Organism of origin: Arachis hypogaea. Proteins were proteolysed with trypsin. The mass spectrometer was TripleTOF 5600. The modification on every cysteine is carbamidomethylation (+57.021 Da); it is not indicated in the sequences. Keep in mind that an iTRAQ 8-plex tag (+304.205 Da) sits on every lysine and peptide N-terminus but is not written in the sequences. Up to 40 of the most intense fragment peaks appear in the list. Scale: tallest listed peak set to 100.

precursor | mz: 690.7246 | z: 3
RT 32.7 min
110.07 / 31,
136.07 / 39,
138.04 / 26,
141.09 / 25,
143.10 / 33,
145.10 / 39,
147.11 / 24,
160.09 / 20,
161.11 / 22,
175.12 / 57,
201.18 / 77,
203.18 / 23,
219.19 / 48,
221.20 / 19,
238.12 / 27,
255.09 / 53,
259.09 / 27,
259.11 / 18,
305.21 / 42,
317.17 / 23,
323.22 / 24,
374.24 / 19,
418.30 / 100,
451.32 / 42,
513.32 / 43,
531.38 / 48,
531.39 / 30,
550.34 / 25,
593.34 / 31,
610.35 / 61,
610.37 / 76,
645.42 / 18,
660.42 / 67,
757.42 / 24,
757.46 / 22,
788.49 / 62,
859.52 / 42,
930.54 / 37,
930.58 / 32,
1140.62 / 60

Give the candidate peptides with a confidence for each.
#1 LLEQAAPSAQFPPLQR | firm, 99%

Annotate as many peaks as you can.
418.30 → b1
610.37 → y5
660.42 → b3
788.49 → b4
1140.62 → y10
175.12 → y1
531.38 → b2
513.32 → y4
859.52 → b5
305.21 → cleaved tag
593.34 → y5-NH3
757.42 → y6

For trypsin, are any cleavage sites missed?
No missed cleavages.

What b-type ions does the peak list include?
b1, b2, b3, b4 and b5.

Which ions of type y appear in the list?
y1, y4, y5, y6 and y10.

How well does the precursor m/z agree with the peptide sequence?
A theoretical m/z of 690.7265 puts the error at -2.7 ppm.